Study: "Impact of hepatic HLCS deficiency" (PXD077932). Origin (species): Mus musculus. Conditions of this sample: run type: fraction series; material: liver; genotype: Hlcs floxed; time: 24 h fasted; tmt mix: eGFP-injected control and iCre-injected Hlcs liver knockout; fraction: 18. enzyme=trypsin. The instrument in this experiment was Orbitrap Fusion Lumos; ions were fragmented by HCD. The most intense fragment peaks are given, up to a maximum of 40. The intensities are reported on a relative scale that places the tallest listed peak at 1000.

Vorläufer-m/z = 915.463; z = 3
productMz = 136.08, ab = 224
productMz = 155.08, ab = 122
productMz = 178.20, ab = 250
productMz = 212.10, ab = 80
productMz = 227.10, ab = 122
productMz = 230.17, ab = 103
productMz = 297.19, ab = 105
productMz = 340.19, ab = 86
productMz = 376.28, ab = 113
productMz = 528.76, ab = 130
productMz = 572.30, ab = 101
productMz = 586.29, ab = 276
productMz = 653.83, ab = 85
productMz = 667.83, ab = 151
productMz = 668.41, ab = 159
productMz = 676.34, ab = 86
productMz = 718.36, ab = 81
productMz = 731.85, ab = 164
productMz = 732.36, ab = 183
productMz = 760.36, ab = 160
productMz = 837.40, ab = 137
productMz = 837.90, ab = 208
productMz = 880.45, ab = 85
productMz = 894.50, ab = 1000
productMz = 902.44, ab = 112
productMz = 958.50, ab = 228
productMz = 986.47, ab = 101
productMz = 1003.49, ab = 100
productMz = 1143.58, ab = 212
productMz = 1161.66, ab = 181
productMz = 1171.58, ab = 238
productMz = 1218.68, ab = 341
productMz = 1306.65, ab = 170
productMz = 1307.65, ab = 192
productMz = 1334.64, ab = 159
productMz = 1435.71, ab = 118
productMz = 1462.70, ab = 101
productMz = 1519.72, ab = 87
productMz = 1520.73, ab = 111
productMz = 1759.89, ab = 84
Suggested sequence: [TMT6plex]-EREEETPAYQGPGIPELLSPM[Oxidation]R, probable, 90%
Explained intensity: 78% | Backbone bonds with an ion: 8 of 21 | Taxon: Mus musculus | Order taken from the database: E1-E5, P7-A8, P12-G13, P15-R22
Labelled peaks: Y immonium = 136.08, internal-GPG = 212.10, cleaved tag = 230.17, internal-IPE = 340.19, b8²⁺ = 586.29, b9²⁺ = 667.83, y6-CH4SO = 668.41, b10²⁺ = 731.85, b10²⁺ 13C = 732.36, b11²⁺ = 760.36, b13²⁺ = 837.40, b13²⁺ 13C = 837.90, y8-CH4SO = 894.50, b5 = 902.44, y8 = 958.50, b6-NH3 = 986.47, b6 = 1003.49, a8 = 1143.58, y11-CH4SO = 1161.66, b8 = 1171.58, y12-CH4SO = 1218.68, a9 = 1306.65, a9 13C = 1307.65, b9 = 1334.64, b10 = 1462.70, b11 = 1519.72, b11 13C = 1520.73